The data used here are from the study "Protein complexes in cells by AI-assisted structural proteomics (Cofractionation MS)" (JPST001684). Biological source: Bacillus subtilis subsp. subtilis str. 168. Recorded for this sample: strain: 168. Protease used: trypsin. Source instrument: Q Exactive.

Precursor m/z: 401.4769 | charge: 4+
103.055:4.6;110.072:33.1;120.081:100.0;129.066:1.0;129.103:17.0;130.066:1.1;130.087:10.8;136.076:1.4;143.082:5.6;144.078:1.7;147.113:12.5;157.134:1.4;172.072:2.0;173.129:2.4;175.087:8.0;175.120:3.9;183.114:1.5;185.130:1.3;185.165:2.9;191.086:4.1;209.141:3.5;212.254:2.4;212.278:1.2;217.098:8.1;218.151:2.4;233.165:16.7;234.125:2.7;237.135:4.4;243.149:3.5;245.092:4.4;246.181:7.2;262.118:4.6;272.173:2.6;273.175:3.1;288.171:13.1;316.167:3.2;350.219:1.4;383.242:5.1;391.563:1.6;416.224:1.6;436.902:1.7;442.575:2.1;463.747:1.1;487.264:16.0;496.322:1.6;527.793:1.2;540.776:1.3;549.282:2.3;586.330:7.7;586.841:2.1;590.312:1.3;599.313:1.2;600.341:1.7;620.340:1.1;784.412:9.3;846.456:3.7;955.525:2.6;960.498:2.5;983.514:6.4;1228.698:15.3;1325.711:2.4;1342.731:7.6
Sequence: LFNGPVRGEHLHVK
Estimated probability: 65%
Competing matches: LFNGPVRGEHIHVK (35%)
Precursor neutral mass: 1601.878 Da
Ion assignments (first sequence): 110.072 Imm-H; 120.081 Imm-F; 129.103 y1-H2O; 130.087 y1-NH3; 144.078 NG-CO internal; 147.113 y1; 172.072 NG internal; 209.141 HV-CO internal; 233.165 a2; 234.125 FN-CO internal; 237.135 HV internal; 243.149 b2-H2O; 246.181 y2; 262.118 FN internal; 350.219 LHV internal; 383.242 y3; 496.322 y4; 586.330 y10^2+; 1228.698 y11; 1325.711 y12-NH3; 1342.731 y12